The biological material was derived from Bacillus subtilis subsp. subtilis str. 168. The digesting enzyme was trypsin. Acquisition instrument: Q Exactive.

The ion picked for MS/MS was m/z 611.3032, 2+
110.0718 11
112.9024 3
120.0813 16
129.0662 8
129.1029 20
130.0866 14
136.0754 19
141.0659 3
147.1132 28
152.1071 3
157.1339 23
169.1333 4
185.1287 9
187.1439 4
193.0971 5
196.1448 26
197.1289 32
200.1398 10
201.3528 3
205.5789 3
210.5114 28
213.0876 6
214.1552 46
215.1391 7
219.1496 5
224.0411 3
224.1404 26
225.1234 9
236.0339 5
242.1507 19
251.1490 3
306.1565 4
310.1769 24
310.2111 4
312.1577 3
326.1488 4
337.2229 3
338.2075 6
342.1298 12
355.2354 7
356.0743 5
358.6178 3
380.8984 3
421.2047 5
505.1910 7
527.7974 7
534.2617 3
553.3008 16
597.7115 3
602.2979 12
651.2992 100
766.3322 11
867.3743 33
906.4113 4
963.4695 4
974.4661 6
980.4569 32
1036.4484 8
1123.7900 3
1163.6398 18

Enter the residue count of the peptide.
The peptide has 10 residues.

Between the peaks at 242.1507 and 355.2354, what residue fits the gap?
The gap is 113.0847, which matches leucine or isoleucine (L/I), residue mass 113.0841.

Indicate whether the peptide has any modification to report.
No modifications to list.

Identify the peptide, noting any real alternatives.
QLLTDPDEYK 99%

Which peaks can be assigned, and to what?
147.1132 is y1 +K | 310.1769 is y2 +Y | 651.2992 is y5 +PDE | 766.3322 is y6 +D | 867.3743 is y7 +T | 980.4569 is y8 +L | 242.1507 is b2 +QL | 355.2354 is b3 +L | 129.1029 is y1-H2O | 130.0866 is y1-NH3 | 421.2047 is y3-H2O | 224.1404 is b2-H2O | 225.1234 is b2-NH3 | 337.2229 is b3-H2O | 338.2075 is b3-NH3 | 553.3008 is b5-H2O | 214.1552 is a2 | 602.2979 is prec-H2O²⁺ | 187.1439 is internal LT-CO | 197.1289 is internal LT-H2O | 213.0876 is internal DP | 215.1391 is internal LT | 342.1298 is internal PDE | 505.1910 is internal PDEY | 136.0754 is imm(Y)